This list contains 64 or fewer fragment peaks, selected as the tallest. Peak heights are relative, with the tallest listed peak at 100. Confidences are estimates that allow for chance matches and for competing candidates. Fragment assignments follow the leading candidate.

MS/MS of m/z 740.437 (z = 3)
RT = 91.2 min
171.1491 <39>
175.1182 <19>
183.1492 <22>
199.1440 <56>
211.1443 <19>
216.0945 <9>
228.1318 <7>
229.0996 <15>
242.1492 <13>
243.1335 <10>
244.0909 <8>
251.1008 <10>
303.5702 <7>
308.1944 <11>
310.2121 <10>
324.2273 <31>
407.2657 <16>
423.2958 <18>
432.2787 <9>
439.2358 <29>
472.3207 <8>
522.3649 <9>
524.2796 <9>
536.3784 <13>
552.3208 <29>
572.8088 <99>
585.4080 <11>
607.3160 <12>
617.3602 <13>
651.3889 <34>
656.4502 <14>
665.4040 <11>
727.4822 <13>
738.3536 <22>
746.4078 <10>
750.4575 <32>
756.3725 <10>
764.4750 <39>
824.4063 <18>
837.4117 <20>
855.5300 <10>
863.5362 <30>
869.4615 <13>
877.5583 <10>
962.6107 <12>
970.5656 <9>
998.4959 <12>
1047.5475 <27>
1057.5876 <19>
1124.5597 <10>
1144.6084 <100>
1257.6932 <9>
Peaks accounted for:
171.15	a2+
183.15	internal LP-CO
199.14	b2+
211.14	internal LP
229.10	internal PM
243.13	internal LE
308.19	internal LPP
310.21	internal VLP
324.23	internal PIL
407.27	internal VLPP
423.30	internal PILV
439.24	internal LPMP
524.28	y9++
536.38	internal PILVL
552.32	internal PMPIL
572.81	y10++
607.32	y5+
651.39	internal PMPILV
738.35	y6+
750.46	b7+
837.41	y7+
863.54	b8+
962.61	b9+
1047.55	y9+
1144.61	y10+
1257.69	y11+
Putative peptide: VVLPMPILVLPPIVMSMLEK (90%)
Elemental formula: C105H183N21O24S3
Theoretical neutral mass: 2218.2907 Da
Intensity explained: 69%
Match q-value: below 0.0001
Organism: Bos taurus

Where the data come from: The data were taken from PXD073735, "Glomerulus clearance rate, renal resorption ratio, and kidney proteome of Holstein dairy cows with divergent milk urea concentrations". Species sampled: Bos taurus. The sample: strain: German Holstein; material: kidney cortex and medulla; medium: total mixed ration, 15% crude protein. Protease for the digest: trypsin. For these measurements the instrument was Q Exactive HF.